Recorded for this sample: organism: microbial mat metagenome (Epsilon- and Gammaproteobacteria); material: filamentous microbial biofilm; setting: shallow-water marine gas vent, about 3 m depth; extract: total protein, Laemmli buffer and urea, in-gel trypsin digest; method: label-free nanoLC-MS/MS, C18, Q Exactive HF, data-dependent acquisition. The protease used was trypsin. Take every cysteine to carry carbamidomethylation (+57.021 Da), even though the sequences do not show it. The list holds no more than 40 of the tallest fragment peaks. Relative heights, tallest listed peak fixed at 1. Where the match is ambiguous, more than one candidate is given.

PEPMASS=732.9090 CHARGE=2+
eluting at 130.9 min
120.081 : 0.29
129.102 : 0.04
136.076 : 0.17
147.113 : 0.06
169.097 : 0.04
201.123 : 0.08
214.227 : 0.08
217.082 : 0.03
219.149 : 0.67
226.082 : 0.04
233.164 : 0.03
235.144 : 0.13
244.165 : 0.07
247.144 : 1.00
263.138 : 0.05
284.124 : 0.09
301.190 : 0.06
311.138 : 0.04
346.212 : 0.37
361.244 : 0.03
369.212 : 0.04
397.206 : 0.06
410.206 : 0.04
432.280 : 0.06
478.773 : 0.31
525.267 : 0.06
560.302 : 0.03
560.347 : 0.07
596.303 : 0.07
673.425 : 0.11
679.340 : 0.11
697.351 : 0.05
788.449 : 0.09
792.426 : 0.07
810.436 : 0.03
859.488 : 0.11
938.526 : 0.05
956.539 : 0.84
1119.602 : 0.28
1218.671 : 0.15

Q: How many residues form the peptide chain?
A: 13 residues long.

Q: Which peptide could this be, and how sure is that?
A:
  FVVYPADIQATIK, 99%

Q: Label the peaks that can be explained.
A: b2 (247.144), y9 (956.539), a2 (219.149), b3 (346.212), y9^2+ (478.773), imm(F) (120.081), y10 (1119.602), imm(Y) (136.076), y11 (1218.671), internal VY-CO (235.144), y8 (859.488), y6 (673.425), internal PAD (284.124), y7 (788.449), internal PADIQA (596.303), internal PADIQ (525.267), y4 (432.280), internal PADI (397.206), y1 (147.113), y9-H2O (938.526), internal VY (263.138), internal PA (169.097), y1-H2O (129.102), y10^2+ (560.302), y3 (361.244)

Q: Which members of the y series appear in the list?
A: y1, y3, y4, y6, y7, y8, y9, y10 and y11.

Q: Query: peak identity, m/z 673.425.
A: The signal at m/z 673.425 is annotated y6: the last 6 residues (IQATIK), charge 1+.

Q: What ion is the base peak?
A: m/z 247.144 corresponds to b2, i.e. the first 2 residues (FV), charge 1+.

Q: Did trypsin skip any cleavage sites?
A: Zero missed sites.